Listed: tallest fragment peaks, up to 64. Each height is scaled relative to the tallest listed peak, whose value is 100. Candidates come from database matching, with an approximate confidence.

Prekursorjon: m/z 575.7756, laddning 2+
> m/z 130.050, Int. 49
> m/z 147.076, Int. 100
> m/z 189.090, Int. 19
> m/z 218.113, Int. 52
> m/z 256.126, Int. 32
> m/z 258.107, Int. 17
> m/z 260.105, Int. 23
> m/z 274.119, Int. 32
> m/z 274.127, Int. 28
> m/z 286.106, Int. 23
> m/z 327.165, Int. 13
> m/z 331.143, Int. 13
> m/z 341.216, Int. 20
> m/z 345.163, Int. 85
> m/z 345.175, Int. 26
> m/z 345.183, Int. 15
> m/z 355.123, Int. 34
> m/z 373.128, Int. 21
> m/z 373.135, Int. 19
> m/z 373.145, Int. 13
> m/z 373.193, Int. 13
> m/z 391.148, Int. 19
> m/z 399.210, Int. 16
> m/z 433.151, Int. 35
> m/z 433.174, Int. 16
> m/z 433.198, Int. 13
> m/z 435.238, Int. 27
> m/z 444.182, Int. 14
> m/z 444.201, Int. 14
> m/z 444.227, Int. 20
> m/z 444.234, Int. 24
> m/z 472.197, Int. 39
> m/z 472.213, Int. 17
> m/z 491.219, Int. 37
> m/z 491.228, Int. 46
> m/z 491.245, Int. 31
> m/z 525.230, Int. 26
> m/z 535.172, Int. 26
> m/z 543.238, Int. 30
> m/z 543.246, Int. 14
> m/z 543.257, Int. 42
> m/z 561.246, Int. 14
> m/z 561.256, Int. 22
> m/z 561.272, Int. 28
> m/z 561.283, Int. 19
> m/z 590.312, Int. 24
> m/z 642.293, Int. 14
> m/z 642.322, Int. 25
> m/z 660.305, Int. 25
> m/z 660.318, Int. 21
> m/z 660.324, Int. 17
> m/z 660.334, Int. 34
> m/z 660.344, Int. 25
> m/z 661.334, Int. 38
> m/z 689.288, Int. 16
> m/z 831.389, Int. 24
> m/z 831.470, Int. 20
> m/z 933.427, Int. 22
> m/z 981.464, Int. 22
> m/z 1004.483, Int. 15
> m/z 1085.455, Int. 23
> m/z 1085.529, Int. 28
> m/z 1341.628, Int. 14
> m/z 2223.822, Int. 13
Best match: DTSSVAVGCLAQ, secure
Formula: C46H79N13O19S
Calculated mass: 1149.5336 Da
Species: Homo sapiens
Matched peaks:
130.050	y1-NH3
147.076	y1
189.090	a2
218.113	y2
260.105	VGC internal
286.106	b3-H2O
331.143	AVGC internal
345.175	SSVA internal
373.135	b4-H2O
373.193	VGCL internal
391.148	b4
472.197	b5-H2O
491.228	y5
543.238	b6-H2O
561.256	b6
660.318	b7
661.334	y7
933.427	b10
1004.483	b11

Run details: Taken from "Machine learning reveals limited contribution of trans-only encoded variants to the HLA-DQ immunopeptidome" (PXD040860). Sampled organism(s): Homo sapiens. Conditions of this sample: run type: fraction series; strain: IHW09090; material: HLA-homozygous B lymphoblastoid cells; medium: RPMI with 15% fetal bovine serum and sodium pyruvate; extract: HLA-DQ-bound peptides (SPVL3 antibody affinity eluate); fraction: RP-HPLC fraction 19. Protease: none. Spectra were acquired on TripleTOF 5600.